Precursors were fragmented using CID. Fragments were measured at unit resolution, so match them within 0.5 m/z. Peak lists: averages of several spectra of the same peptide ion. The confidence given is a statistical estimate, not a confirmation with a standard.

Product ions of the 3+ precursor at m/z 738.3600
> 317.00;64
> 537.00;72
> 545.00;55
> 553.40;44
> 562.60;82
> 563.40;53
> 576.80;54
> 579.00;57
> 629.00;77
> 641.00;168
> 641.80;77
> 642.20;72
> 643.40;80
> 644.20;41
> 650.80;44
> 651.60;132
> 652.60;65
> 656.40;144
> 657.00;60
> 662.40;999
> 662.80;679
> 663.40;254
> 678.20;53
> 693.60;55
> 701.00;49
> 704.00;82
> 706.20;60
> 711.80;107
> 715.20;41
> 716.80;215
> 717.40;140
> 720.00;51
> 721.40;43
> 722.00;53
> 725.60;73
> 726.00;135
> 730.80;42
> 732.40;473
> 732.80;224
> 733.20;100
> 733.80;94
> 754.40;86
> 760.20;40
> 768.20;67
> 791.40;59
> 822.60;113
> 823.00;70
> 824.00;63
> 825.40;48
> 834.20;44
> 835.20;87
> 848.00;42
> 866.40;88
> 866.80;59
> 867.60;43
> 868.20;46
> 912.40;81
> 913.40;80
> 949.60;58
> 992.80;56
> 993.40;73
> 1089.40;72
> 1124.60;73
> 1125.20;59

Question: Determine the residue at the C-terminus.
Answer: Arginine (R)

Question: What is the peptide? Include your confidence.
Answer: IDGPVSHGPTKPDSFVM[Oxidation]DAAR - 0.99

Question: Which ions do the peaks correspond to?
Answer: y10^2 562.60 | b13^2 651.60 | y19^3 662.40 | y6 678.20 | y13-18^2 716.80 | y13^2 726.00 | precursor-18^3 732.40 | y14^2 754.40 | y15^2 823.00 | y7 825.40 | y16^2 866.40 | y8 912.40 | y10 1124.60

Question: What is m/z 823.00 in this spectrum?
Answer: Assignment for m/z 823.00: y15^2, i.e. the last 15 residues (HGPTKPDSFVMDAAR), charge 2+.

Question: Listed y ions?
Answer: y6, y7, y8, y10, y13, y14, y15, y16 and y19.